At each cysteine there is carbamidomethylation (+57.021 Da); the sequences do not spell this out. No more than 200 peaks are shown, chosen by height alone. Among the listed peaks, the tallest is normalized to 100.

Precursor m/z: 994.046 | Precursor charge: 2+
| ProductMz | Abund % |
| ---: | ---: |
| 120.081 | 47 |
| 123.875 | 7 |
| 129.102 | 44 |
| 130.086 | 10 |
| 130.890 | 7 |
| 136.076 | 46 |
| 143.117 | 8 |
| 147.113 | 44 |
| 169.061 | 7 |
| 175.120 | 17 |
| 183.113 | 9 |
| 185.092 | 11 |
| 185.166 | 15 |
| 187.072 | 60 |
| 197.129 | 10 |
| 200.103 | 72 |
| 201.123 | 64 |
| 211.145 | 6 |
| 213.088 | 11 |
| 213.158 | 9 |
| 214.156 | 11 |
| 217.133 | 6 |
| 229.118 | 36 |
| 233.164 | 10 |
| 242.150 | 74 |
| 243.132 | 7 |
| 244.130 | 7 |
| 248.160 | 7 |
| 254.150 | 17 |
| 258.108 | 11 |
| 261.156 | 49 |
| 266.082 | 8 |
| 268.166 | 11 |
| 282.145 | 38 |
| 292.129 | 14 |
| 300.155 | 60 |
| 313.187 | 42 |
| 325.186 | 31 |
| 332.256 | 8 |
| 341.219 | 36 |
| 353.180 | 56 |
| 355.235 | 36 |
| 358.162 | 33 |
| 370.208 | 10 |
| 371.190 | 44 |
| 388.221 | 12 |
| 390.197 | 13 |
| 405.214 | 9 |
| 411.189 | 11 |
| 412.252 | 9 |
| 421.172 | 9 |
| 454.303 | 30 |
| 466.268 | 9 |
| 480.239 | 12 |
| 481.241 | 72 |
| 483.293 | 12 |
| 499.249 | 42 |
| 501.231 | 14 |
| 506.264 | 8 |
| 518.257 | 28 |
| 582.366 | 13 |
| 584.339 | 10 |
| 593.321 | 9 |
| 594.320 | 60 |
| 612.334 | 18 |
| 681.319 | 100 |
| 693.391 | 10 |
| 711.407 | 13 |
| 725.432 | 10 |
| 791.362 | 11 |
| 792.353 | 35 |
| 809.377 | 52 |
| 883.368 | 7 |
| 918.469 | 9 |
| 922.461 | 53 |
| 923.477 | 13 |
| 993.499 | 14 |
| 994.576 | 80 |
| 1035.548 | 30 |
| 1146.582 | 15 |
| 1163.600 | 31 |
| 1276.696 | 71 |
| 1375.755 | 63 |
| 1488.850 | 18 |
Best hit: EGLAQLVIQLIQYQENK
Confidence in the match: near certain
Runners-up: none in contention
PTMs: none; Explained intensity: 74%; Bonds covered: 15 of 16; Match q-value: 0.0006
Peaks accounted for: 129.10 -> y(1)-H2O, 130.09 -> y(1)-NH3, 136.08 -> immonium Y, 147.11 -> y(1), 169.06 -> b(2)-H2O, 185.17 -> internal LV-CO, 187.07 -> b(2), 200.10 -> internal AQ, 213.16 -> internal LV, 214.16 -> internal QL-CO, 242.15 -> internal QL, 244.13 -> y(2)-NH3, 258.11 -> internal QE, 261.16 -> y(2), 282.15 -> b(3)-H2O, 292.13 -> internal QY, 300.16 -> b(3), 313.19 -> internal LAQ, 341.22 -> internal QLV, 353.18 -> b(4)-H2O, 355.24 -> internal IQL, 370.21 -> internal GLAQ, 371.19 -> b(4), 390.20 -> y(3), 405.21 -> internal IQY, 412.25 -> internal AQLV, 421.17 -> internal YQE, 454.30 -> internal QLVI, 481.24 -> b(5)-H2O, 483.29 -> internal QLIQ, 499.25 -> b(5), 501.23 -> y(4)-NH3, 518.26 -> y(4), 584.34 -> a(6), 594.32 -> b(6)-H2O, 612.33 -> b(6), 681.32 -> y(5), 693.39 -> b(7)-H2O, 711.41 -> b(7), 791.36 -> y(6)-H2O, 792.35 -> y(6)-NH3, 809.38 -> y(6), 922.46 -> y(7), 1035.55 -> y(8), 1146.58 -> y(9)-NH3, 1163.60 -> y(9), 1276.70 -> y(10), 1375.76 -> y(11), 1488.85 -> y(12)

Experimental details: The study covers Spodoptera frugiperda and Trichoplusia ni. Sample conditions: strain: Sf21; material: cells; extract: tryptic peptides, high pH reversed-phase prefractionated; method: MaxQuant Andromeda peak list, HCD FTMS. Protease used: trypsin. Charge deconvolution was applied to those fragments whose charge was readable.